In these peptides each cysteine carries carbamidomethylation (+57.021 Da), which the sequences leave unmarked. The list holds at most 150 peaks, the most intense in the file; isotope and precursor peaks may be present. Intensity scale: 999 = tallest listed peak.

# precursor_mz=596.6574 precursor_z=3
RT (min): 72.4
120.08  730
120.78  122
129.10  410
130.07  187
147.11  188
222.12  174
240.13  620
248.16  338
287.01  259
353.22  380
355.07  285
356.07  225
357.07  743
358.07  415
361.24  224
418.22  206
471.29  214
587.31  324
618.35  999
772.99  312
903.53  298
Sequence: (-17.03)-QKISFLENNLEQLTK (confidence 99%)
Formula: C80H130N20O26
Theoretical neutral mass: 1786.9465 Da
Precursor error: +2.2 ppm
Matched intensity: 60%
Cleavages seen: 7 of 14
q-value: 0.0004
Measured neutral mass: 1786.950 Da
Order not shown by the fragments: Q1-K2, S4-F5, L6-L10, E11-Q12
Ions assigned:
  120.08 imm. F
  129.10 y1-H2O
  147.11 y1
  222.12 b2-H2O
  240.13 b2
  248.16 y2
  353.22 b3
  361.24 y3
  471.29 y4-H2O
  587.31 b5
  618.35 y5

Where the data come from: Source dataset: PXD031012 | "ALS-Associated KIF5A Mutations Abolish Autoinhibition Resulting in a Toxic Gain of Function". Derived from Homo sapiens. The sample: strain: SK-N-AS; material: cell lysate; genotype: V5-KIF5A wild type; treatment: anti-V5 immunoprecipitation; time: 24 h after transfection; extract: V5 immunoprecipitate eluate; method: nanoLC C18, positive mode, DDA, Q Exactive. The protease here was trypsin.